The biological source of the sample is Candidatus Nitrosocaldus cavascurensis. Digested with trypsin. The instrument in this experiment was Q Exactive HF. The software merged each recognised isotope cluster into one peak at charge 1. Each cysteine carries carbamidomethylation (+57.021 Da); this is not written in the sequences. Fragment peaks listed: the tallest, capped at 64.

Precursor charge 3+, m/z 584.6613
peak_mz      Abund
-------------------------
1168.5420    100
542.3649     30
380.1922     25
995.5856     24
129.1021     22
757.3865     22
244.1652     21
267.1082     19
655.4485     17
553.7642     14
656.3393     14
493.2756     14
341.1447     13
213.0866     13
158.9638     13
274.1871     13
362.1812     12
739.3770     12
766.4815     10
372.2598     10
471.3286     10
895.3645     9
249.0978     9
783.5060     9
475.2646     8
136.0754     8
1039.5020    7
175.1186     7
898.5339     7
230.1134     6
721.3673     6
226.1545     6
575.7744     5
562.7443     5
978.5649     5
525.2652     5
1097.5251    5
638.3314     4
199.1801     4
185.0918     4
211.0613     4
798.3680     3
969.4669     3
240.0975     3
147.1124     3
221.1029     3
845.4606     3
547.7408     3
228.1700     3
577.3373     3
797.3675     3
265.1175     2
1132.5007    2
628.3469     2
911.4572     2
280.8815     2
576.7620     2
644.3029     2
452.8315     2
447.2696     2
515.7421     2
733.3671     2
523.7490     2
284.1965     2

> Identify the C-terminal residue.
Lysine [K].

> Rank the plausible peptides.
EHLIYTPDQLAVKPK (confidence 99%)

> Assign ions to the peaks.
y1-H2O 129.1021 | immonium Y 136.0754 | y1 147.1124 | internal-PD-CO 185.0918 | internal-PD 213.0866 | y2-H2O 226.1545 | internal-VK 228.1700 | y2 244.1652 | b2-H2O 249.0978 | internal-YT 265.1175 | b2 267.1082 | internal-LAV 284.1965 | internal-PDQ 341.1447 | b3-H2O 362.1812 | y3 372.2598 | b3 380.1922 | y4 471.3286 | b4-H2O 475.2646 | b4 493.2756 | internal-PDQLA 525.2652 | y5 542.3649 | a5 628.3469 | b5-H2O 638.3314 | y6 655.4485 | b5 656.3393 | b6-H2O 739.3770 | b6 757.3865 | y7-NH3 766.4815 | y7 783.5060 | y8 898.5339 | b8 969.4669 | y9-NH3 978.5649 | y9 995.5856 | b9 1097.5251

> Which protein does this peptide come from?
NADH-quinone oxidoreductase subunit I (nuoI, A0A2K5AP95), residues 134 to 148.

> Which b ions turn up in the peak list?
b2, b3, b4, b5, b6, b8 and b9.

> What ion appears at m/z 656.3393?
m/z 656.3393 is assigned as b5, that is, the first 5 residues (EHLIY), charge 1+.